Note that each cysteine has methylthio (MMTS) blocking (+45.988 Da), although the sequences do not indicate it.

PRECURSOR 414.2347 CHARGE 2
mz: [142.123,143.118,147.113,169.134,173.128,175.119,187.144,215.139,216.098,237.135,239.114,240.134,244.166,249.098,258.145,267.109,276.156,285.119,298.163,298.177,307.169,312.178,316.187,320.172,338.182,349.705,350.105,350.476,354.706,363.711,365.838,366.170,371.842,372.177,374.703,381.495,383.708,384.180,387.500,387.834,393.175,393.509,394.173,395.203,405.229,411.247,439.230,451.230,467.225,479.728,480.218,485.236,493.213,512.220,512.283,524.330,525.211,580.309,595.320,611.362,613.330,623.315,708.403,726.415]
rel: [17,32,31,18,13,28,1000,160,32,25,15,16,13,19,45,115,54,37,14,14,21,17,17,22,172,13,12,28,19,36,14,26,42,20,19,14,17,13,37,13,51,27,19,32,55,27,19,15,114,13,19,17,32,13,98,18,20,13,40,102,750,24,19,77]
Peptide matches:
1. TLTVHEK (confidence 99%)
PTMs: none
Molecular formula: C36H62N10O12
Theoretical neutral mass: 826.4549 Da
Precursor error: -0.0 ppm
Intensity explained: 76%
Cleavages seen: 5 of 6
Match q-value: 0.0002
Species: Mus musculus
Order not shown by the fragments: V4-H5
Ions assigned: a2 (187.144) | y5 (613.330) | int. TVH (338.182) | b2 (215.139) | int. HE (267.109) | int. TVHE (467.225) | y4 (512.283) | y6 (726.415) | p-H2O^2 (405.229) | y2 (276.156) | y2-H2O (258.145) | y5-H2O (595.320) | y6^2 (363.711) | y3-H2O (395.203) | y1 (147.113) | int. VH (237.135) | int. TVH-H2O (320.172) | y5^2 (307.169) | y6-H2O (708.403) | y6-H2O^2 (354.706) | int. HE-H2O (249.098) | b3 (316.187) | int. HE-CO (239.114) | y5-H2O^2 (298.163) | b3-H2O (298.177)

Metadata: The sample material stems from Mus musculus. Experimental condition: strain: TSGFP trophoblast stem cell line; material: trophoblast stem cells; genotype: Tbl1x-3xFlag overexpression; treatment: PD0325901; dose: 3 µM; extract: anti-FLAG co-immunoprecipitation of nuclear extract, on-bead digest; method: Orbitrap Fusion Lumos. Enzyme: trypsin. Ions fragmented via HCD.